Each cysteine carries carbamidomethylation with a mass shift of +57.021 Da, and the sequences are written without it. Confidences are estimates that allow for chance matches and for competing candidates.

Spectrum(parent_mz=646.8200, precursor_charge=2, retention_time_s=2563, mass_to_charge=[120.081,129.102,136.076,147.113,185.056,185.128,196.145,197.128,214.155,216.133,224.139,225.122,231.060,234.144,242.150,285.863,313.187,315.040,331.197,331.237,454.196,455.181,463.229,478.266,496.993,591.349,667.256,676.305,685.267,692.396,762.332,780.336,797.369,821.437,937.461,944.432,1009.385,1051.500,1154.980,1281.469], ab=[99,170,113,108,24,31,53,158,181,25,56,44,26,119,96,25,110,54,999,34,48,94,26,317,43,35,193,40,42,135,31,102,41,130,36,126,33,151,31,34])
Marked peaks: 147.113 = y1; 234.144 = y2; 331.197 = y3; 478.266 = y4; 591.349 = y5; 692.396 = y6; 821.437 = y7; 1051.500 = y9; 242.150 = b2; 129.102 = y1-H2O; 216.133 = y2-H2O; 313.187 = y3-H2O; 224.139 = b2-H2O; 225.122 = b2-NH3; 454.196 = b4-H2O; 455.181 = b4-NH3; 685.267 = b6-NH3; 797.369 = b7-H2O; 944.432 = b8-H2O; 214.155 = a2; 231.060 = internal DD; 120.081 = imm. F
Interpretation: QLDDETLFPSK [near certain, 99%]
Elemental formula: C57H89N13O21 | Monoisotopic mass: 1291.6296 Da | Precursor mass error: -3.2 ppm | Stretches of unproven order: Q1-L2

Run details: The analysed material came from Homo sapiens. Fragmentation mode: HCD.